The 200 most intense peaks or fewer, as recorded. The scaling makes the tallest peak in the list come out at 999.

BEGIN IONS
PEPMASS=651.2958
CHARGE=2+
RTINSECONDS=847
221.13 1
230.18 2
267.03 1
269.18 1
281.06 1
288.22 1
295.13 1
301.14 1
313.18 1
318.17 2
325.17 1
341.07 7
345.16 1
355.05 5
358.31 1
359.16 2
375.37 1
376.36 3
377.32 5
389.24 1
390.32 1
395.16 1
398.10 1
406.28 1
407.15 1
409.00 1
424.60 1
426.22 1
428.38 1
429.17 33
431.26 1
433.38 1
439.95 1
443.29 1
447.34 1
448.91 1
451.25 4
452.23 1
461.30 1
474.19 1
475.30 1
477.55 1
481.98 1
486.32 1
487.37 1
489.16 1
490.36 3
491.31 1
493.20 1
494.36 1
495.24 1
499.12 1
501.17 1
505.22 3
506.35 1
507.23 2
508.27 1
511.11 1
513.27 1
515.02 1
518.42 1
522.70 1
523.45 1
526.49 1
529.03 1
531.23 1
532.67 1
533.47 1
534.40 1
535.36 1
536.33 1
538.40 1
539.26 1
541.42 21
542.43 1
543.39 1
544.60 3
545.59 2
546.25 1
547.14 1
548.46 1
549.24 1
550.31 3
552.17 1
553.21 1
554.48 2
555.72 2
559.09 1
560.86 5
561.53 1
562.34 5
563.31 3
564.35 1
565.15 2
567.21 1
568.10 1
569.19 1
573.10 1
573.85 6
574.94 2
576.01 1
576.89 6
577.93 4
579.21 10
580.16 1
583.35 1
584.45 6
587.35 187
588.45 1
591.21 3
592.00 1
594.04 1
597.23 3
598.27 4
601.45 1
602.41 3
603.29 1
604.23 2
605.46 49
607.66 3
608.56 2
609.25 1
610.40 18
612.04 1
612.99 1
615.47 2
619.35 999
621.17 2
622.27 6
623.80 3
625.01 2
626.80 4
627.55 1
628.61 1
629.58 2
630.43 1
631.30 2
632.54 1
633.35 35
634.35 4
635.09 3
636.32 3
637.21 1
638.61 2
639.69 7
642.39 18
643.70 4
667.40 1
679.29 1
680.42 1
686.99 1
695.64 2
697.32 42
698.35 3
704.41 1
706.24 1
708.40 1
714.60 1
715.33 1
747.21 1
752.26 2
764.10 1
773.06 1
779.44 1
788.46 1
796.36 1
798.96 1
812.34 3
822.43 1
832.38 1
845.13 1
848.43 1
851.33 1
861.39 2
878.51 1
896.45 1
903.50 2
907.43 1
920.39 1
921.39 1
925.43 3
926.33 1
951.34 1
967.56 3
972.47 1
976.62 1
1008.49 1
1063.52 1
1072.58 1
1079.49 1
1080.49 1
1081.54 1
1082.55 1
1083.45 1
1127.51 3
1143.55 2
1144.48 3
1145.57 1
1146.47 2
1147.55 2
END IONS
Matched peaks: b_3-H2O at 587.35, b_3-H2O isotope at 588.45, b_3 at 605.46, y_6 at 697.32, y_6 isotope at 698.35
Potential peptides:
1. (tmt)-M(ox)IDM(ox)GSAC(cam)R (0.60)
2. another sequence or form (0.40)

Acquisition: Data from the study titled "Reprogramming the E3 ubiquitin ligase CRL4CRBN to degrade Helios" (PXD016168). Organism: Homo sapiens. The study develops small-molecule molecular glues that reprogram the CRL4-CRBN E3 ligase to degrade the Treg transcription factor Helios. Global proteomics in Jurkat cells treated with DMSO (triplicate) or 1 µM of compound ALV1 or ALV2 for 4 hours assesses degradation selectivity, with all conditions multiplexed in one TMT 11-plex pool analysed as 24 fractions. Conditions of this sample: run type: fraction series; strain: Jurkat; material: cells; health: T-cell acute lymphoblastic leukemia cell line; time: 4 hours; tmt channels: vehicle (DMSO) x3, ALV1 1 µM, ALV2 1 µM; fraction: 15. The proteins were cleaved with trypsin. Which instrument and fragmentation? Orbitrap Fusion Lumos and CID. MS2 resolution: low (0.5 m/z tolerance).